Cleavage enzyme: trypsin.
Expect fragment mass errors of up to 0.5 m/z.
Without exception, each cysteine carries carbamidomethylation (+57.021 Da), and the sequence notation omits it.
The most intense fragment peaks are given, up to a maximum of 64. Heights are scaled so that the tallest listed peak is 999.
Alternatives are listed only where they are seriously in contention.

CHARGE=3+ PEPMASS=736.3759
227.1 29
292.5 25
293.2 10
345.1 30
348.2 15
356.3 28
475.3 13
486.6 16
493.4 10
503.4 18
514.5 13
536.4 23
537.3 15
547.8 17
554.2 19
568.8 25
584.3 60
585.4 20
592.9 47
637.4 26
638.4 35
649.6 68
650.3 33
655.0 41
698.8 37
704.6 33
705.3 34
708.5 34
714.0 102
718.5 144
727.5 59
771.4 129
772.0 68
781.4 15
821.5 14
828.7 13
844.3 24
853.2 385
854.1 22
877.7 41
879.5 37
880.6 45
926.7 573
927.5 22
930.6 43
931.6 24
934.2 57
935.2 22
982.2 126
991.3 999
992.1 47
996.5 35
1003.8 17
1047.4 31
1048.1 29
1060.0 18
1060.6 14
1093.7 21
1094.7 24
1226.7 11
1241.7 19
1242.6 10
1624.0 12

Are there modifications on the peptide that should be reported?
No, nothing to report.

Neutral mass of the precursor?
Result 2206.106 Da; calc: (m/z − 1.00728) × 3.

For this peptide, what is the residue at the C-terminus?
K, that is, lysine.

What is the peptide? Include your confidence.
LLEFYDQNPDFIQPPSRK (prob. 99%)

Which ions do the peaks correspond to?
y16(2+) (991.3), y15(2+) (926.7), y14(2+) (853.2), y13(2+) (771.4), y16-18(2+) (982.2), y12(2+) (714.0), y10(2+) (592.9), y17(3+) (698.8), a5 (638.4), y17(2+) (1047.4), b2 (227.1), b3 (356.3), b6 (781.4)

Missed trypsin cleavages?
1, after R17.

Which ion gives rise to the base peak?
The identity of the m/z 991.3 peak is y16(2+): the last 16 residues (EFYDQNPDFIQPPSRK), charge 2+.

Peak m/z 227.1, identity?
m/z 227.1 corresponds to b2, i.e. the first 2 residues (LL), charge 1+.